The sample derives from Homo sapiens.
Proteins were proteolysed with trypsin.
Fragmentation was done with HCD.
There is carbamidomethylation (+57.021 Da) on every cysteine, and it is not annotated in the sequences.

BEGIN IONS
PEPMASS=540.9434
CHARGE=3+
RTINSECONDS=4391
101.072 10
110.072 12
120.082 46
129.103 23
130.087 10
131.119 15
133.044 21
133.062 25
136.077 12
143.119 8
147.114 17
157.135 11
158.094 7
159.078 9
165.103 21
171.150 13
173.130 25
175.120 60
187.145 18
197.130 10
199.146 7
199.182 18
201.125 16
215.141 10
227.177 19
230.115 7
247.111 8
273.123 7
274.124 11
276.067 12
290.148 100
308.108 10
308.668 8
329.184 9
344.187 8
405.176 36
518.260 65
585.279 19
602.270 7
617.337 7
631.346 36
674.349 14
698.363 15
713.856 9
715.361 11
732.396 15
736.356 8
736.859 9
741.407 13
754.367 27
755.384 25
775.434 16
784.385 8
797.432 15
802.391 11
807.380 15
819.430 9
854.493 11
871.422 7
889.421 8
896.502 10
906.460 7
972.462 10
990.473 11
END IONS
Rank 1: LCDRVASSTLLDDR
Posterior probability: 99%
Elemental formula: C65H113N21O25S
Calculated monoisotopic mass: 1619.7937 Da
Mass error: +9.0 ppm
Cleavages seen: 10 of 13
Protein match: General vesicular transport factor p115 (USO1, O60763)
Residues: 26-39
Taxon: Homo sapiens
Observed mass: 1619.808 Da
Peak assignments:
| m/z | ion |
|---|---|
| 133.04 | Imm-C(cam) |
| 158.09 | y1-NH3 |
| 159.08 | AS internal |
| 175.12 | y1 |
| 187.15 | TL-CO internal |
| 197.13 | TL-H2O internal |
| 199.18 | LL-CO internal |
| 215.14 | TL internal |
| 227.18 | LL internal |
| 273.12 | y2-NH3 |
| 274.12 | b2 |
| 276.07 | CD internal |
| 290.15 | y2 |
| 405.18 | y3 |
| 518.26 | y4 |
| 631.35 | y5 |
| 674.35 | y12^2+ |
| 715.36 | b6 |
| 732.40 | y6 |
| 754.37 | y13^2+ |
| 784.39 | b7-H2O |
| 802.39 | b7 |
| 819.43 | y7 |
| 871.42 | b8-H2O |
| 889.42 | b8 |
| 906.46 | y8 |
| 972.46 | b9-H2O |
| 990.47 | b9 |